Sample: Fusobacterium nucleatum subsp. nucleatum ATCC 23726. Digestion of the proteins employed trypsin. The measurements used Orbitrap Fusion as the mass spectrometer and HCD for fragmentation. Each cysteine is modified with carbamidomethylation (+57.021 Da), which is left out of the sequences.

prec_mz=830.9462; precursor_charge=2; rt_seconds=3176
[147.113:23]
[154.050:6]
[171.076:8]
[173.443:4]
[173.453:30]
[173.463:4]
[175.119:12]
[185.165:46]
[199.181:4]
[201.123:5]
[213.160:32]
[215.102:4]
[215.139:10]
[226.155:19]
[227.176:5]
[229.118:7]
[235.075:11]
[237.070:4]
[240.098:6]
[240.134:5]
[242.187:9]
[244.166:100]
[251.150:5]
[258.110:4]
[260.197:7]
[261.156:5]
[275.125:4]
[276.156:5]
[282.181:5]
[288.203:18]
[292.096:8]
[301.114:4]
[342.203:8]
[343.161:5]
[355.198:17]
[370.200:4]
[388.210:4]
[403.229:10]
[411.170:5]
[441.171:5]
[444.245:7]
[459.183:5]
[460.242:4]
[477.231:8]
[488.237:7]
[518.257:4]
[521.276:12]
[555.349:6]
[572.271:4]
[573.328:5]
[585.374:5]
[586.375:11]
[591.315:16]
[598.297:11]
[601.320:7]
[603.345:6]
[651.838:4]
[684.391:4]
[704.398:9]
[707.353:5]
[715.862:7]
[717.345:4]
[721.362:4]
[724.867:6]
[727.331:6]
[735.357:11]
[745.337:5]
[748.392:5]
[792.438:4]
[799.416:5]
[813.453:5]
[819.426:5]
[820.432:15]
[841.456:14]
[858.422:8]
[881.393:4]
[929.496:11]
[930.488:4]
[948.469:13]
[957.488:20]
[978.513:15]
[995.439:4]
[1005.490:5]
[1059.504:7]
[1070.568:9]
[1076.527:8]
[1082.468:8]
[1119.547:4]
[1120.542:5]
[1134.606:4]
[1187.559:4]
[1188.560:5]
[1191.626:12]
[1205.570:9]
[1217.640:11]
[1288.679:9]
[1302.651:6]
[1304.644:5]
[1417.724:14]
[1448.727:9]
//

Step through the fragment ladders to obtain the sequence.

With m/z 830.9462 and charge 2+, the precursor has a neutral mass of 1659.878 Da.

y series, read from the C-terminus, starting from water plus a proton (19.018):
y1 147.113: +128.095 = K
y2 244.166: +97.053 = P
y4 444.245: +200.079 = tentatively A + E, order unknown
y5 591.315: +147.070 = F
y6 704.398: +113.083 = L/I
y7 841.456: +137.058 = H
y8 978.513: +137.057 = H
y(n) 1134.606: +156.093 = tentatively R, or G + V, order unknown
y(n) 1191.626: +57.020 = G
y(n) 1448.727: +257.101 = tentatively A + W, or C(+57.02) + P, or E + Q, order unknown
Last y -> MH+ (whole peptide): 212.16 = tentatively L/I + V, order unknown

In the b series, reading runs from the N-terminus and begins at a proton (1.007):
b2 213.160: +212.153 = tentatively L/I + V, order unknown
b3 342.203: +129.043 = E
b(n) 820.432: +478.229 = a gap, not read here
b(n) 957.488: +137.056 = H
b(n) 1070.568: +113.080 = L/I
b(n) 1217.640: +147.072 = F
b(n) 1288.679: +71.039 = A
b(n) 1417.724: +129.045 = E
Difference between MH+ less water and the last b ion: 225.15 = tentatively K + P, order unknown

From b 342.203, y 1191.626 and the neutral mass: 128.06 = Q

Combined: (212.153 Da)EQG(156.093 Da)HHLFAEPK. These steps give only the mass of each gap. L stands for leucine or isoleucine, which have the same mass.

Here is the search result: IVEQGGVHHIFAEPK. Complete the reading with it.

IV accounts for the 212.153 gap (calc. 212.152).
GV accounts for the 156.093 gap (calc. 156.090).
Calculated mass 1659.873 Da; observed 1659.878 Da.

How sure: almost certain, 99%
Labelled peaks: 147.11 = y1+ | 185.17 = a2+ | 201.12 = internal VE-CO | 213.16 = b2+ | 226.16 = y2-H2O+ | 229.12 = internal VE | 240.10 = internal EQ-H2O | 244.17 = y2+ | 251.15 = internal HI | 258.11 = internal EQ | 275.13 = internal HH | 342.20 = b3+ | 355.20 = y3-H2O+ | 388.21 = internal HHI | 444.25 = y4+ | 591.32 = y5+ | 651.84 = y12-NH3++ | 704.40 = y6+ | 715.86 = y13-H2O++ | 724.87 = y13++ | 792.44 = a8+ | 820.43 = b8+ | 841.46 = y7+ | 929.50 = a9+ | 957.49 = b9+ | 978.51 = y8+ | 1070.57 = b10+ | 1134.61 = y10+ | 1191.63 = y11+ | 1217.64 = b11+ | 1288.68 = b12+ | 1302.65 = y12-NH3+ | 1417.72 = b13+ | 1448.73 = y13+